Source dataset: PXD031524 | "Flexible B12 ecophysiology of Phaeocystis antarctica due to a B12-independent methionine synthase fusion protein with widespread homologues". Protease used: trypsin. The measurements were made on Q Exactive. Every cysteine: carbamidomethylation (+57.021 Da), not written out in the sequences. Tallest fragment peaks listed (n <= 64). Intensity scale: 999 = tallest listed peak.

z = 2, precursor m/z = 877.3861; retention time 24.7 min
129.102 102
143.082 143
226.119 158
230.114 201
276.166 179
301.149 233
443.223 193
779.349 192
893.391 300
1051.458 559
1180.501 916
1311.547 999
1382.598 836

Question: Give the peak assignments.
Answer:
276.166 y2
779.349 y7
893.391 y8
1051.458 y10
1180.501 y11
1311.547 y12
1382.598 y13
143.082 b2
443.223 b5
226.119 b3-H2O
230.114 internal TQ
301.149 internal ATQ

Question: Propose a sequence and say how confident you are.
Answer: AATQAMESANSTADETR (prob. 99%)

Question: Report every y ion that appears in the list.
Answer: y2, y7, y8, y10, y11, y12 and y13.

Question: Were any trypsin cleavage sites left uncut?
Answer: None were missed.

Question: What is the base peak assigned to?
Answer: The peak at m/z 1311.547 is the ion y12, which here means the last 12 residues (MESANSTADETR), charge 1+.

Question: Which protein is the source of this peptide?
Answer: Kinesin-like protein KIF6/9 C-terminal domain-containing protein (PANT1444_LOCUS15282, A0A7S0F3Q7), residues 89 to 105.